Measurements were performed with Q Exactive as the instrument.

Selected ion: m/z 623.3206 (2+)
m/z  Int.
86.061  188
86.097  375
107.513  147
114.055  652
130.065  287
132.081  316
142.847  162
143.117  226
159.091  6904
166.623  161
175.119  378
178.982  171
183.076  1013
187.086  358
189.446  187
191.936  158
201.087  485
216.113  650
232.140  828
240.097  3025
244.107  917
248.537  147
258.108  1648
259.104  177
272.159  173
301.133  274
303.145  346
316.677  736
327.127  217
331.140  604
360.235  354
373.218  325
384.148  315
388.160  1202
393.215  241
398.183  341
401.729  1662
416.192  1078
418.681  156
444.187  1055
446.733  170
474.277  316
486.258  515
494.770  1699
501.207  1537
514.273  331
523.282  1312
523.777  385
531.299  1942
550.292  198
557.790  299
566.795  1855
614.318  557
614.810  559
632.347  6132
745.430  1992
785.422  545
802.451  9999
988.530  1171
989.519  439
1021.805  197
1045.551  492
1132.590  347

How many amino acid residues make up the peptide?
12 residues in total.

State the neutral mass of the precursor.
Neutral mass = 2 × (m/z − 1.00728) = 1244.627 Da.

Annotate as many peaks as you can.
802.451	y8
159.091	W immonium
632.347	y6
240.097	b3-H2O
745.430	y7
531.299	y5
566.795	y11^2
494.770	y9^2
401.729	y8^2
258.108	b3
501.207	b5
523.282	y10^2
388.160	internal SGWG
988.530	y9
416.192	a4
444.187	b4
183.076	b2-H2O
244.107	internal GW
232.140	y2
316.677	y6^2
114.055	b1
216.113	internal GW-CO
331.140	internal SGW
614.810	precursor-NH3^2
614.318	precursor-H2O^2
785.422	y8-NH3
486.258	y9-NH3^2
1045.551	y10
201.087	b2
989.519	y9 13C
523.777	y10^2 13C
175.119	y1
86.097	L/I immonium
360.235	y3
1132.590	y11
514.273	y5-NH3
373.218	y7^2
474.277	y4
557.790	y11-H2O^2
301.133	internal GWG
393.215	y8-NH3^2
86.061	a1
272.159	internal GIT

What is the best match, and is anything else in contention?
{"[+42.0106]-ASGWGITGNKGR": "99%"}

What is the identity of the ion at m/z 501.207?
At m/z 501.207 the ion is b5, which denotes the first 5 residues (ASGWG), charge 1+.

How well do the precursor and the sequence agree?
The m/z calculates to 623.3204, so the error is +0.4 ppm.

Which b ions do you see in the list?
b1, b2, b3, b4 and b5.